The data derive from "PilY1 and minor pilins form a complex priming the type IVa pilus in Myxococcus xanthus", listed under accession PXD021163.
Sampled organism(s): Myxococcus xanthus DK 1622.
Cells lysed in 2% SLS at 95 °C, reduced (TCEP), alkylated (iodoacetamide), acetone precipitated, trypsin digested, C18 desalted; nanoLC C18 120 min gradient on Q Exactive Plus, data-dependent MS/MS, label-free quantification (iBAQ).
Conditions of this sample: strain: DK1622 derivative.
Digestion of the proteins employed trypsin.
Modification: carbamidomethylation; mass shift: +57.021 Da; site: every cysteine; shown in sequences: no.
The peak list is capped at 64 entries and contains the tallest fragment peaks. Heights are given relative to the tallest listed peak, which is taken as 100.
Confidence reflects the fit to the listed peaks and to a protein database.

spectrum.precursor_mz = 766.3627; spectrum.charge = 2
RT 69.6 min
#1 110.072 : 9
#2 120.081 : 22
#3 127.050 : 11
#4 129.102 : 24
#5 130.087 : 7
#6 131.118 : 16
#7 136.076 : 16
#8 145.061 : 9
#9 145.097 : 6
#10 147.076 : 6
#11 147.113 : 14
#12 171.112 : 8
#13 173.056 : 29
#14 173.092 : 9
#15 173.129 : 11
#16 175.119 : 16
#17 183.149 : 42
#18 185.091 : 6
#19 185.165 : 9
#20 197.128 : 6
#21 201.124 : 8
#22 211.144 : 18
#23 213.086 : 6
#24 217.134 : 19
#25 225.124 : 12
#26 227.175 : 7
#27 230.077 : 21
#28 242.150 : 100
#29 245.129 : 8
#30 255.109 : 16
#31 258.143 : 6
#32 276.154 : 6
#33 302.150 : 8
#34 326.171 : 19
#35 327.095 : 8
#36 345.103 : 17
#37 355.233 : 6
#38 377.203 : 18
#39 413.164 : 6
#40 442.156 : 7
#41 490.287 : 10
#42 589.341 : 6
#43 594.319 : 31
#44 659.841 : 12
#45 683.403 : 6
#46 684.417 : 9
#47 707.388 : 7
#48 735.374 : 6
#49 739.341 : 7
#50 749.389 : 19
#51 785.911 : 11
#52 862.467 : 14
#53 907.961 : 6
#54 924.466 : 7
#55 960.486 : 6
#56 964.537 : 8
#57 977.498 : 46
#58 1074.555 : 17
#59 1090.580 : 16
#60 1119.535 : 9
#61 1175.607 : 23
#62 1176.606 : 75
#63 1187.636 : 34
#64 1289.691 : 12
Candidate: GDGDPIDICVLTEK
P(correct): 90%
Modifications: only the fixed ones; Monoisotopic mass: 1530.7236 Da; Precursor error: -8.3 ppm; Explained intensity: 36%; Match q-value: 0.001; Source protein: inorganic diphosphatase (ppa, Q1D0V7); Observed mass: 1530.711 Da
Annotated peaks: 129.102 y1-18; 130.087 y1-17; 145.061 a2; 147.113 y1; 173.056 b2; 230.077 b3; 258.143 y2-18; 276.154 y2; 326.171 int. DPI; 327.095 b4-18; 345.103 b4; 377.203 y3; 442.156 b5; 490.287 y4; 594.319 y10^2+; 749.389 y6; 862.467 y7; 977.498 y8; 1090.580 y9; 1187.636 y10